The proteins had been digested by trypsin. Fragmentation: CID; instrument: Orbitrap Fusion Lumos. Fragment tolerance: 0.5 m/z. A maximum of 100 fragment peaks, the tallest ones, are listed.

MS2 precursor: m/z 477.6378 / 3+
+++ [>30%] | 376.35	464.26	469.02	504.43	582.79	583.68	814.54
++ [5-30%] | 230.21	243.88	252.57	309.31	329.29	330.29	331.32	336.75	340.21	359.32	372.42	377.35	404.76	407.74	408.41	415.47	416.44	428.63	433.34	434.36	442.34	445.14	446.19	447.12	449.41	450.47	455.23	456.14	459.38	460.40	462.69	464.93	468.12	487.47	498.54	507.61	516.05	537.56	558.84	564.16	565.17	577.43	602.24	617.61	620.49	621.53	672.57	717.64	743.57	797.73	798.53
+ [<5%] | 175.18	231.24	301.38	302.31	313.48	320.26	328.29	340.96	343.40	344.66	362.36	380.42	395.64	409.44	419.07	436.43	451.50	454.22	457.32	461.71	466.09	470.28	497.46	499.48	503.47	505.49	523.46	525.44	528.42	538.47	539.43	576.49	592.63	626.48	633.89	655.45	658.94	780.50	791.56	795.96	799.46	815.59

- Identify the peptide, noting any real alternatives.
  1. (tmt)-SELIAAIQK(tmt) (almost certain, 99%)

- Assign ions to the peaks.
  y1 at 376.35, y2 at 504.43, y3^2 at 309.31, b4 at 672.57, b5 at 743.57, b5^2 at 372.42, b6 at 814.54, b6^2 at 407.74, b7^2 at 464.26, y1-17 at 359.32, y1 isotope at 377.35, y2 isotope at 505.49, b6 isotope at 815.59

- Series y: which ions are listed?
  y1, y2 and y3.

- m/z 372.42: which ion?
  The signal at m/z 372.42 is annotated b5^2: the first 5 residues (SELIA), charge 2+.

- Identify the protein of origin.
  Rho termination factor-like N-terminal domain-containing protein (Synpcc7942_0971, Q31PL8), residues 70 to 78; it is shared, with other genes numbering 1.